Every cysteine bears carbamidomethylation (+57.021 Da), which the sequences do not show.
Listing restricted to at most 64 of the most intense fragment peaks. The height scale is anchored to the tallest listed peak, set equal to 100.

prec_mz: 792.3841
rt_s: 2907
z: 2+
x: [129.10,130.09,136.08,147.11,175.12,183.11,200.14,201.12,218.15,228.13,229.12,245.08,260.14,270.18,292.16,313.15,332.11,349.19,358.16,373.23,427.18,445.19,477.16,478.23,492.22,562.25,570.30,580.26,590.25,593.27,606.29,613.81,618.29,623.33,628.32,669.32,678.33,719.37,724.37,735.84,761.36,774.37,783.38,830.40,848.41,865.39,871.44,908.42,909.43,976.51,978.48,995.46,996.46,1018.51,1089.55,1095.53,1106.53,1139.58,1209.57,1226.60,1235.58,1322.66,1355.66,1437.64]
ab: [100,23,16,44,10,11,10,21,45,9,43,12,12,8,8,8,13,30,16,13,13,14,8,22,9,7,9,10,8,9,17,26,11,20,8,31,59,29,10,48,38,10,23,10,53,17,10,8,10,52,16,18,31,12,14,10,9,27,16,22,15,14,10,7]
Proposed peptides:
1. IDESYKELQEMAK - 0.99
Modifications: none
Formula: C68H110N16O25S
Theoretical neutral mass: 1582.7549 Da
Intensity explained: 72%
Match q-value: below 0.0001
Stretches of unproven order: none
Peak annotations: 147.11 y_1, 218.15 y_2, 349.19 y_3, 478.23 y_4, 606.29 y_5, 719.37 y_6, 848.41 y_7, 976.51 y_8, 1139.58 y_9, 570.30 y_9^2+, 1226.60 y_10, 613.81 y_10^2+, 1355.66 y_11, 678.33 y_11^2+, 735.84 y_12^2+, 229.12 b_2, 358.16 b_3, 445.19 b_4, 865.39 b_7, 1106.53 b_9, 1235.58 b_10, 618.29 b_10^2+, 1437.64 b_12, 129.10 y_1-H2O, 130.09 y_1-NH3, 200.14 y_2-H2O, 830.40 y_7-H2O, 669.32 y_11-H2O^2+, 427.18 b_4-H2O, 590.25 b_5-H2O, 201.12 a_2, 783.38 p-H2O^2+, 245.08 int(DE), 292.16 int(YK), 332.11 int(DES), 136.08 immonium Y

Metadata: Source species: Nasonia vitripennis. enzyme=trypsin. Instrument used: Q Exactive HF.